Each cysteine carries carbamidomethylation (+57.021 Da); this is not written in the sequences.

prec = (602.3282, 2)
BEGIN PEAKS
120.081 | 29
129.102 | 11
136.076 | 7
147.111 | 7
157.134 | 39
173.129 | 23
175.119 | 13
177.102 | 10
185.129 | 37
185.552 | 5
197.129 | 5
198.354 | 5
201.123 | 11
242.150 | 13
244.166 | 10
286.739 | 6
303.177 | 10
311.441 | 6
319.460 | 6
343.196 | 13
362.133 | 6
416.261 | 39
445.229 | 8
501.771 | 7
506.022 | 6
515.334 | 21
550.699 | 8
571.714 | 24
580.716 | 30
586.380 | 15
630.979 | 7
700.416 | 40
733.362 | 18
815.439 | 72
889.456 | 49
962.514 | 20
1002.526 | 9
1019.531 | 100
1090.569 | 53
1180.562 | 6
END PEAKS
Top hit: LAGFDNAVIQR
Conf.: high, 99%
Alternative assignments: none
PTMs: none
Elemental formula: C53H86N16O16
Precursor mass error: +0.9 ppm
Share of listed intensity explained: 60%
Bonds covered: 9 of 10
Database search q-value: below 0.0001
Source protein: Alpha-mannosidase (LOC113499077, A0A7E5W3N8)
Location: 311-321
Taxon: Trichoplusia ni
Measured neutral mass: 1202.642 Da
Order taken from the database: N6-A7
Assignments:
BEGIN PEAKS
120.081 | 29 immonium F
129.102 | 11 unknown
136.076 | 7 unknown
147.111 | 7 unknown
157.134 | 39 a2
173.129 | 23 unknown
175.119 | 13 y1
177.102 | 10 unknown
185.129 | 37 b2
185.552 | 5 unknown
197.129 | 5 unknown
198.354 | 5 unknown
201.123 | 11 unknown
242.150 | 13 b3
244.166 | 10 unknown
286.739 | 6 unknown
303.177 | 10 y2
311.441 | 6 unknown
319.460 | 6 unknown
343.196 | 13 unknown
362.133 | 6 unknown
416.261 | 39 y3
445.229 | 8 unknown
501.771 | 7 unknown
506.022 | 6 unknown
515.334 | 21 y4
550.699 | 8 unknown
571.714 | 24 unknown
580.716 | 30 unknown
586.380 | 15 unknown
630.979 | 7 unknown
700.416 | 40 y6
733.362 | 18 unknown
815.439 | 72 y7
889.456 | 49 unknown
962.514 | 20 y8
1002.526 | 9 unknown
1019.531 | 100 y9
1090.569 | 53 y10
1180.562 | 6 unknown
END PEAKS

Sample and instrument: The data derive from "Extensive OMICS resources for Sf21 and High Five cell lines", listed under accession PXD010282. Species in the dataset: Spodoptera frugiperda and Trichoplusia ni. Sample conditions: strain: High Five; material: cells; extract: tryptic peptides, high pH reversed-phase prefractionated; method: MaxQuant Andromeda peak list, HCD FTMS. The digestion used trypsin. Fragments with a clear isotope pattern were recalculated as singly charged ions.